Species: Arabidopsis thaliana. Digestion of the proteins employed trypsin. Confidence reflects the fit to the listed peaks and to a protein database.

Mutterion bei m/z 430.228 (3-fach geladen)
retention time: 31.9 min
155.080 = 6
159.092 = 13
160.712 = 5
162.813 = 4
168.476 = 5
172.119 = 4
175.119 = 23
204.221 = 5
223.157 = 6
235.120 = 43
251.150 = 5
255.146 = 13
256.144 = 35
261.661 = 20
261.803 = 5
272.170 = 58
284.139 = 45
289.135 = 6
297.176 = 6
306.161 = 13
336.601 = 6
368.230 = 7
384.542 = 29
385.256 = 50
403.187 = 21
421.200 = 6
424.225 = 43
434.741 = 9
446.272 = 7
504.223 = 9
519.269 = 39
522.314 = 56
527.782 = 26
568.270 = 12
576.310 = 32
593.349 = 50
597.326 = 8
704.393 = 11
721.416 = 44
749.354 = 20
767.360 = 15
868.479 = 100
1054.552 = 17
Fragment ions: 175.119 is y1 +R, 272.170 is y2 +P, 385.256 is y3 +L, 522.314 is y4 +H, 261.661 is y4 2+, 593.349 is y5 +A, 297.176 is y5 2+, 721.416 is y6 +Q, 868.479 is y7 +F, 434.741 is y7 2+, 1054.552 is y8 +W, 527.782 is y8 2+, 576.310 is y9 2+ +P, 384.542 is y9 3+, 235.120 is b2 +HP, 421.200 is b3 +W, 568.270 is b4 +F, 767.360 is b6 +QA, 255.146 is y2-NH3, 368.230 is y3-NH3, 704.393 is y6-NH3, 519.269 is y8-NH3 2+, 403.187 is b3-H2O, 749.354 is b6-H2O, 424.225 is precursor-H2O 3+, 223.157 is int HL-CO, 251.150 is int HL, 256.144 is int PW-CO, 284.139 is int PW, 159.092 is imm. W
Peptide matches:
1. HPWFQAHLPR (confidence 0.99)
Molecular formula: C62H85N19O12
Calculated mass: 1287.6625 Da
Intensity explained: 91%
Bond coverage: 9 of 9
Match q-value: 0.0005
Observed mass: 1287.662 Da
Termini: one end was not made by the enzyme
Order not shown by the fragments: none